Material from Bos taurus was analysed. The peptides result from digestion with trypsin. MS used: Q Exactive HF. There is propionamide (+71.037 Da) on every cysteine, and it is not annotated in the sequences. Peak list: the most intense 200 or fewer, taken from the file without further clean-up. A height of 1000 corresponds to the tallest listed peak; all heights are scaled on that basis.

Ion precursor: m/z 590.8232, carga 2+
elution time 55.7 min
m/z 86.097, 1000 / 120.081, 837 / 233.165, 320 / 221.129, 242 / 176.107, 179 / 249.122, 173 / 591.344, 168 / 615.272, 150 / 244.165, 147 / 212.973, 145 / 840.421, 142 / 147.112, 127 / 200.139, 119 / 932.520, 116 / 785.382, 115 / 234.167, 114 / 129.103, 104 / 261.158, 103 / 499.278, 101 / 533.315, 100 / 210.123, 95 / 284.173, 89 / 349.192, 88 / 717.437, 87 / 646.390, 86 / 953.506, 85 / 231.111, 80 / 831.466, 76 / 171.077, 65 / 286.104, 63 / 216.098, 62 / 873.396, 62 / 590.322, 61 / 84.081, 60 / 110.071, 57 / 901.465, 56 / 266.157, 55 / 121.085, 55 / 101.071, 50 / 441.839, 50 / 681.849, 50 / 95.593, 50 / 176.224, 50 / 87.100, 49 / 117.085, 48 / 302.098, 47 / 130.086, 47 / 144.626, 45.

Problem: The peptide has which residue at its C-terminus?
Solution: Lysine, written K.

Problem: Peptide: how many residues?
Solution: Residue count: 11.

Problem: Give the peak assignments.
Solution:
  84.081 imm K-NH3
  86.097 imm L/I
  87.100 imm L/I isotope
  120.081 imm F
  121.085 imm F isotope
  129.103 y1-H2O
  130.086 y1-NH3
  147.112 y1
  216.098 int TN
  221.129 a2
  231.111 b2-H2O
  249.122 b2
  349.192 y3
  533.315 y5
  646.390 y6
  717.437 y7
  831.466 y8
  932.520 y9

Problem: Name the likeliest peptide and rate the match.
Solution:
1. FTTNAIALAMK (prob. 0.99)

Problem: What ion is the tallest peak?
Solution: The ion observed at m/z 86.097 is imm L/I. It represents the immonium ion of leucine or isoleucine.

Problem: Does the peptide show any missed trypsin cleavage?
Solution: The peptide contains none.

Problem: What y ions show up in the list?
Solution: y1, y3, y5, y6, y7, y8 and y9.

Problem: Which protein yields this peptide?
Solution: Proteasome subunit beta type-9 (PSMB9, Q3SZC2), residues 174 to 184.